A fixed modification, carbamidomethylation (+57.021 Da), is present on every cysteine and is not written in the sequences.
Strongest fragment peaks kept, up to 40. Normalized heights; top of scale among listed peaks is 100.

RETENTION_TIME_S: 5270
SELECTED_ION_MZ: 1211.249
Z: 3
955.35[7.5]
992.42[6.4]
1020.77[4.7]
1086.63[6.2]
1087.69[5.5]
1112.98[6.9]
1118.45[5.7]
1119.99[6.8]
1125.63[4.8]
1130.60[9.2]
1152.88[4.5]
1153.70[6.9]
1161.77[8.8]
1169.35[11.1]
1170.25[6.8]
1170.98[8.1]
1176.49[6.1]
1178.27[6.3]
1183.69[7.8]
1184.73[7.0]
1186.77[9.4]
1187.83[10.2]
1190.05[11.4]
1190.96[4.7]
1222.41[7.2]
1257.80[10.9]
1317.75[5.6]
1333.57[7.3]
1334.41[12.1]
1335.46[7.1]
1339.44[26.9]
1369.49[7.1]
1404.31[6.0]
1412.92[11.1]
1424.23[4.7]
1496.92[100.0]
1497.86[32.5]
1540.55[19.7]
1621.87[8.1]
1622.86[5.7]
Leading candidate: IEM(+15.99)YSPAFYAACTAGGIASCGLTHMAVTPLDLVK
Conf.: 0.90
Mods: oxidation on M3; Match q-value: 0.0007; Order not shown by the fragments: I1-E2, P6-A7, C12-A14, G15-H24, M25-V27, T28-K34
Fragment matches: 1496.92 y29^2, 1339.44 y26^2 or b25^2, 1540.55 y30^2, 1412.92 y27^2, 1257.80 y25^2, 1186.77 y23^2, 1130.60 y32^3, 1621.87 y31^2, 955.35 b8, 1222.41 y24^2, 1086.63 y10, 1118.45 b9, 1020.77 y20^2, 1424.23 b27^2

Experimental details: The enzyme used for digestion was trypsin. Fragmented using CID. MS2 resolution: low (0.5 m/z tolerance).